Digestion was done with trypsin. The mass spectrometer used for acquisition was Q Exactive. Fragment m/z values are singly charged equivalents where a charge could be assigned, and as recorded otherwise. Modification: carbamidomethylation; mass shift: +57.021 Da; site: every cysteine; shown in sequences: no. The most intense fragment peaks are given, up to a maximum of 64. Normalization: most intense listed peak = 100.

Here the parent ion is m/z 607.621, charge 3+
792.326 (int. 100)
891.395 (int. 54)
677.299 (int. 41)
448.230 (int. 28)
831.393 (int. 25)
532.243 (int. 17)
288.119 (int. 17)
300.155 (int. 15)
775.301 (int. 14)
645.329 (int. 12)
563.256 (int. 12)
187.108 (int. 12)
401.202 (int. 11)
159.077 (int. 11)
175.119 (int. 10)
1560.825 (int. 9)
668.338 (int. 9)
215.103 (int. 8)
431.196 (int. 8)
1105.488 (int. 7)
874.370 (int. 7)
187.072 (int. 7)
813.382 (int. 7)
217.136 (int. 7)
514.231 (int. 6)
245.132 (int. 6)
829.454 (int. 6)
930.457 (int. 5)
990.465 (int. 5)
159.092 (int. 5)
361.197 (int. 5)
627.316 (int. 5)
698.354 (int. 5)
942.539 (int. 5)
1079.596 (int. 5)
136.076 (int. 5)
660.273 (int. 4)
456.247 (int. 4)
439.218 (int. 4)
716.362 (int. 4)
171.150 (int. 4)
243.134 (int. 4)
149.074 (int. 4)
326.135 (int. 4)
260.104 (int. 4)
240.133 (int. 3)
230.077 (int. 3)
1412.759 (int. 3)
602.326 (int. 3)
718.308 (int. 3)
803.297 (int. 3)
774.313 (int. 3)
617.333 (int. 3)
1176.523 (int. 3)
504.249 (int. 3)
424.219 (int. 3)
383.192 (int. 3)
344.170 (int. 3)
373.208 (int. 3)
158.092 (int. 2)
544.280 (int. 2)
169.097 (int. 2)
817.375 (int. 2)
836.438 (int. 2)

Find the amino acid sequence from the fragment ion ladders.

Neutral mass 1819.841 Da (precursor m/z 607.621, 3+).

The y ions, taken from the C-terminus, build up from water plus a proton (19.018):
y1 175.119: +156.101 = R
y2 361.197: +186.078 = W
y3 448.230: +87.033 = S
y4 563.256: +115.026 = D
y5 677.299: +114.043 = N
y6 792.326: +115.027 = D
y7 891.395: +99.069 = V
y8 990.465: +99.070 = V
y9 1105.488: +115.023 = D
y10 1176.523: +71.035 = A
Going from the last y ion to the whole peptide (MH+): 644.33 = a gap of unknown composition

Reading from the N-terminal end, the b series starts at a proton (1.007):
b2 159.077: +158.070 = possibly A + S, or G + T (order not shown)
b3 288.119: +129.042 = E
b4 401.202: +113.083 = L/I
b5 532.243: +131.041 = M
b6 645.329: +113.086 = L/I
b7 716.362: +71.033 = A
b8 831.393: +115.031 = D
b9 930.457: +99.064 = V

Together the steps give [158.070]ELMLADVVDNDSWR, with each open stretch written as its mass. L = Leu or Ile.

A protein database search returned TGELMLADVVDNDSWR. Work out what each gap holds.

TG weighs 158.069, for the gap of 158.070.
Its calculated mass is 1819.841 Da, and the precursor gives 1819.841.

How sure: confident
Peaks accounted for: y(1)-17 (158.092), b(2) (159.077), imm(W) (159.092), y(1) (175.119), GE internal (187.072), DV-28 internal (187.108), DV internal (215.103), LM-28 internal (217.136), DN internal (230.077), EL internal (243.134), LM internal (245.132), b(3) (288.119), GEL internal (300.155), y(2)-17 (344.170), y(2) (361.197), a(4) (373.208), b(4)-18 (383.192), b(4) (401.202), GELM internal (431.196), y(3) (448.230), a(5) (504.249), b(5)-18 (514.231), b(5) (532.243), y(4) (563.256), a(6) (617.333), b(6)-18 (627.316), b(6) (645.329), y(5)-17 (660.273), y(5) (677.299), b(7)-18 (698.354), b(7) (716.362), y(6)-18 (774.313), y(6)-17 (775.301), y(6) (792.326), b(8)-18 (813.382), b(8) (831.393), y(7)-17 (874.370), y(7) (891.395), b(9) (930.457), y(8) (990.465), y(9) (1105.488), y(10) (1176.523)